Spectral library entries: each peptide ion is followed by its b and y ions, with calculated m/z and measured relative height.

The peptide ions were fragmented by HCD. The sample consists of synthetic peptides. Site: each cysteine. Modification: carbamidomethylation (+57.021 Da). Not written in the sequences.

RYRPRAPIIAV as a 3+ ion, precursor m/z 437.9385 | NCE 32
118.086: 35 "y1"
189.123: 26 "y2"
238.640: 5 "b3^2"
365.217: 5 "b5^2"
400.736: 4 "b6^2"
449.262: 11 "b7^2"
476.273: 4 "b3"
505.804: 100 "b8^2"
562.346: 40 "b9^2"
573.326: 1 "b4"
597.865: 21 "b10^2"
836.535: 2 "y8"

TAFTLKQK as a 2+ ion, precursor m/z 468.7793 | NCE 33
147.113: 42 "y1"
173.092: 81 "b2"
275.171: 26 "y2"
309.203: 9 "y5^2"
320.160: 16 "b3"
382.737: 51 "y6^2"
403.266: 42 "y3"
418.255: 19 "y7^2"
421.208: 5 "b4"
516.350: 42 "y4"
617.398: 88 "y5"
764.466: 100 "y6"
835.504: 14 "y7"

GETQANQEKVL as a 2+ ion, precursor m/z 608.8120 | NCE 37
132.102: 32 "y1"
187.071: 100 "b2"
231.170: 34 "y2"
288.119: 23 "b3"
359.265: 42 "y3"
416.178: 6 "b4"
487.215: 11 "b5"
488.308: 15 "y4"
601.258: 8 "b6"
616.366: 8 "y5"
729.316: 11 "b7"
730.409: 18 "y6"
801.446: 30 "y7"
858.359: 8 "b8"
929.505: 9 "y8"
986.454: 4 "b9"
1030.553: 12 "y9"
1085.522: 6 "b10"

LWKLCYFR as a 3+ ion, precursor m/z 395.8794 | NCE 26
175.119: 6 "y1"
300.171: 3 "b2"
322.187: 7 "y2"
428.266: 7 "b3"
443.734: 62 "y6^2"
485.251: 12 "y3"
536.773: 76 "y7^2"
645.281: 37 "y4"
758.365: 100 "y5"
886.460: 13 "y6"

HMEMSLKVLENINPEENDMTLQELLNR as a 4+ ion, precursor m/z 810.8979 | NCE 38
175.119: 96 "y1"
269.107: 57 "b2"
289.162: 51 "y2"
398.149: 18 "b3"
402.246: 47 "y3"
478.738: 9 "b8^2"
515.330: 58 "y4"
529.190: 17 "b4"
535.280: 14 "b9^2"
599.802: 8 "b10^2"
616.222: 18 "b5"
644.373: 75 "y5"
656.823: 24 "b11^2"
713.365: 6 "b12^2"
729.306: 41 "b6"
770.387: 23 "b13^2"
772.431: 100 "y6"
857.401: 11 "b7"
883.434: 5 "b15^2"
885.515: 57 "y7"
948.481: 5 "y24^3"
956.469: 17 "b8"
986.563: 59 "y8"
1069.553: 12 "b9"
1117.603: 23 "y9"
1198.596: 8 "b10"
1232.630: 9 "y10"
1312.639: 8 "b11"
1346.673: 5 "y11"
1539.766: 8 "b13"

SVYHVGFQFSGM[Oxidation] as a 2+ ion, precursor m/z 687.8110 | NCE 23
166.053: 78 "y1"
187.108: 10 "b2"
223.075: 100 "y2"
310.107: 79 "y3"
350.171: 3 "b3"
457.175: 47 "y4"
459.727: 2 "b8^2"
487.230: 15 "b4"
533.261: 3 "b9^2"
576.777: 3 "b10^2"
585.234: 11 "y5"
586.298: 23 "b5"
594.761: 9 "y10^2"
605.288: 4 "b11^2"
643.320: 11 "b6"
789.324: 6 "y7"
790.388: 21 "b7"
888.392: 3 "y8"
918.447: 45 "b8"
1025.451: 4 "y9"
1065.515: 47 "b9"
1152.547: 28 "b10"
1188.514: 9 "y10"
1209.569: 19 "b11"

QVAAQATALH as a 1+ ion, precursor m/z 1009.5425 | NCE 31
156.077: 98 "y1"
228.134: 23 "b2"
269.161: 59 "y2"
299.171: 39 "b3"
340.198: 51 "y3"
370.208: 55 "b4"
441.246: 100 "y4"
498.267: 30 "b5"
512.283: 66 "y5"
569.304: 31 "b6"
640.341: 21 "y6"
670.352: 25 "b7"
711.378: 34 "y7"
741.389: 41 "b8"
782.416: 36 "y8"
854.473: 25 "b9"
881.484: 7 "y9"